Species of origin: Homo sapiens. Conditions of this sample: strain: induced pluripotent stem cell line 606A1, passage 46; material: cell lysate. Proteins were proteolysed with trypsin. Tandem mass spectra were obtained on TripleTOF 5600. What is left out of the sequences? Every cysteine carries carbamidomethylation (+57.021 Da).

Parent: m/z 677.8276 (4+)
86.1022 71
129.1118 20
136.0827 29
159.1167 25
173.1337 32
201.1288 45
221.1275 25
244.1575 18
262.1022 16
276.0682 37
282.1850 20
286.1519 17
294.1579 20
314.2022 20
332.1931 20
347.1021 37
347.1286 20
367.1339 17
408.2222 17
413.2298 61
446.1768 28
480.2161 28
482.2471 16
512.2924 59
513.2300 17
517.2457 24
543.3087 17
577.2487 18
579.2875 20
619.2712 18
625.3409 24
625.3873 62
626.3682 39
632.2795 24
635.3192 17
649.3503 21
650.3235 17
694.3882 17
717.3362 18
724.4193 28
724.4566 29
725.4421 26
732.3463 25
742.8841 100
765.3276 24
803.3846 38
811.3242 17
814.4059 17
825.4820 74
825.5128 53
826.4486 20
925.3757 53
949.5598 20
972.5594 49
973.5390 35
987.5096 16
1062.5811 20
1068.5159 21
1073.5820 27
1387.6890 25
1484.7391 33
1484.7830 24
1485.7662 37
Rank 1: ISVCDAVLDHNPPGCTFTVLVHTR, probability 90%
Mods: only the fixed ones; Theoretical neutral mass: 2707.3210 Da; Intensity explained: 33%; Bonds covered: 9 of 23; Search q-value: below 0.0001; From protein: Mitotic spindle assembly checkpoint protein MAD2B (MAD2L2, Q9UI95); Residues: 130-153; Organism: Homo sapiens; Observed mass: 2707.281 Da
Fragment annotation:
86.1022 71 ?
129.1118 20 Imm-R
136.0827 29 ?
159.1167 25 ?
173.1337 32 ?
201.1288 45 ?
221.1275 25 ?
244.1575 18 ?
262.1022 16 ?
276.0682 37 ?
282.1850 20 b3-H2O+
286.1519 17 ?
294.1579 20 ?
314.2022 20 ?
332.1931 20 ?
347.1021 37 int CDA
347.1286 20 ?
367.1339 17 int DHN
408.2222 17 ?
413.2298 61 y3+
446.1768 28 ?
480.2161 28 int LDHN
482.2471 16 ?
512.2924 59 y4+
513.2300 17 ?
517.2457 24 ?
543.3087 17 ?
577.2487 18 ?
579.2875 20 y15+++
619.2712 18 ?
625.3409 24 ?
625.3873 62 y5+
626.3682 39 ?
632.2795 24 ?
635.3192 17 ?
649.3503 21 ?
650.3235 17 ?
694.3882 17 ?
717.3362 18 ?
724.4193 28 ?
724.4566 29 y6+
725.4421 26 ?
732.3463 25 ?
742.8841 100 y13++
765.3276 24 ?
803.3846 38 ?
811.3242 17 ?
814.4059 17 ?
825.4820 74 y7+
825.5128 53 ?
826.4486 20 ?
925.3757 53 ?
949.5598 20 ?
972.5594 49 y8+
973.5390 35 ?
987.5096 16 ?
1062.5811 20 ?
1068.5159 21 ?
1073.5820 27 ?
1387.6890 25 y12+
1484.7391 33 ?
1484.7830 24 y13+
1485.7662 37 ?